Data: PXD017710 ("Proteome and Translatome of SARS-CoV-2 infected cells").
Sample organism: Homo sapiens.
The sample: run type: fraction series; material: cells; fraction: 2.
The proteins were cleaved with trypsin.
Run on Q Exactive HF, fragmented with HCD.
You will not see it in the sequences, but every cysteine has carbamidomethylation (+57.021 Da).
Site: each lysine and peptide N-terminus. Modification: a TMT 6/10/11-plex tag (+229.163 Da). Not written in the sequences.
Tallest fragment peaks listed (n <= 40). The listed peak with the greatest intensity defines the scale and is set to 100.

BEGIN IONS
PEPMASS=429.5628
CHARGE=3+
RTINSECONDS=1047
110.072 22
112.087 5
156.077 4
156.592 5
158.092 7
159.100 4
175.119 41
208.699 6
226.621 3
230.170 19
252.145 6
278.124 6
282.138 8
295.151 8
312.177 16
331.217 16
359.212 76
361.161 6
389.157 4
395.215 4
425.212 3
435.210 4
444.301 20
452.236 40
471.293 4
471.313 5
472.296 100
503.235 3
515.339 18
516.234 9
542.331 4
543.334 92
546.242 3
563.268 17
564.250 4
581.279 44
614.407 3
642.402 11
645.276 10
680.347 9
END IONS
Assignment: ELAVEGM[Oxidation]HR - firm
Error: +1.1 ppm
Backbone bonds with an ion: 7 of 8
Precursor neutral mass: 1285.667 Da
Residues the ladder does not order: G6-M7
Fragment ions: 110.07 -> imm(H) | 112.09 -> imm(R-NH3) | 156.59 -> y2++ | 158.09 -> y1-NH3 | 175.12 -> y1 | 230.17 -> intact tag | 295.15 -> y2-NH3 | 312.18 -> y2 | 331.22 -> a1 | 359.21 -> b1 | 395.22 -> y3-CH4SO | 444.30 -> a2 | 452.24 -> y4-CH4SO | 472.30 -> b2 | 515.34 -> a3 | 516.23 -> y4 | 543.33 -> b3 | 581.28 -> y5-CH4SO | 614.41 -> a4 | 642.40 -> b4 | 645.28 -> y5 | 680.35 -> y6-CH4SO